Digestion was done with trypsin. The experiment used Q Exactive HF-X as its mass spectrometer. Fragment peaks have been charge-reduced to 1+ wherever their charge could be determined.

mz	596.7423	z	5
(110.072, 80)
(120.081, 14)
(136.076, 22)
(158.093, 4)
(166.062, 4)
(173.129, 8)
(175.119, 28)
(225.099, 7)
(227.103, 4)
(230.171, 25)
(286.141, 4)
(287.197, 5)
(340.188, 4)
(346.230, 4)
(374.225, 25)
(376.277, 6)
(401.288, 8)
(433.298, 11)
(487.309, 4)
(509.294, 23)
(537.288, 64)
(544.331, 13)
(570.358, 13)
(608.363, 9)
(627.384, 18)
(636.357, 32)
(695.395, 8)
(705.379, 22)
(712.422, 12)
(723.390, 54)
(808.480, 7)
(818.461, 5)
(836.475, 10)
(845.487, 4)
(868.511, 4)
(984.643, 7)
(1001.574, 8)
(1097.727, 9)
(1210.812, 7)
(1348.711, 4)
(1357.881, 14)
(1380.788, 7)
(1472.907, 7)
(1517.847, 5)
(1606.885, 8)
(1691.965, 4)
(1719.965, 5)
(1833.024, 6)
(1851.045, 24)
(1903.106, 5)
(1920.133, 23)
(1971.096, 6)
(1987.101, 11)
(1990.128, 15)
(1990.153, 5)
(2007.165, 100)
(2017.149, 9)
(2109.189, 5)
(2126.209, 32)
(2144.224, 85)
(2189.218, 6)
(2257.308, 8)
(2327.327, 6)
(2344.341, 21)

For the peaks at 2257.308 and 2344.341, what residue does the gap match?
It works out to 87.033, which fits serine (S) (residue mass 87.032).

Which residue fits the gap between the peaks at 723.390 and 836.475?
Measured gap 113.085 versus residue mass 113.084: a match to leucine or isoleucine (L/I).

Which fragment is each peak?
| m/z | ion |
|---|---|
| 110.072 | imm H |
| 120.081 | imm F |
| 136.076 | imm Y |
| 158.093 | y_1-NH3 |
| 175.119 | y_1 |
| 225.099 | internal HS |
| 227.103 | internal PE |
| 230.171 | tag ion |
| 340.188 | internal PEL |
| 346.230 | a_2 |
| 374.225 | b_2 |
| 401.288 | y_3 |
| 509.294 | a_3 |
| 537.288 | b_3 |
| 608.363 | a_4 |
| 627.384 | y_5 |
| 636.357 | b_4 |
| 695.395 | a_5 |
| 705.379 | b_5-H2O |
| 723.390 | b_5 |
| 808.480 | a_6 |
| 818.461 | b_6-H2O |
| 836.475 | b_6 |
| 984.643 | y_6 |
| 1097.727 | y_7 |
| 1210.812 | y_8 |
| 1357.881 | y_9 |
| 1472.907 | y_10 |
| 1903.106 | y_14-NH3 |
| 1920.133 | y_14 |
| 1990.128 | y_15-NH3 |
| 2007.165 | y_15 |
| 2126.209 | y_16-H2O |
| 2144.224 | y_16 |
| 2257.308 | y_17 |
| 2327.327 | y_18-NH3 |
| 2344.341 | y_18 |

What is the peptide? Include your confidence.
[TMT6plex]-GSYVSIHSSGFRDFLLK[TMT6plex]PELLR
Match confidence: confident
Runners-up: nothing close

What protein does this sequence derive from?
ATP-dependent RNA helicase DDX39A (DDX39A, O00148), residues 36 to 57 (shared; other genes: 1).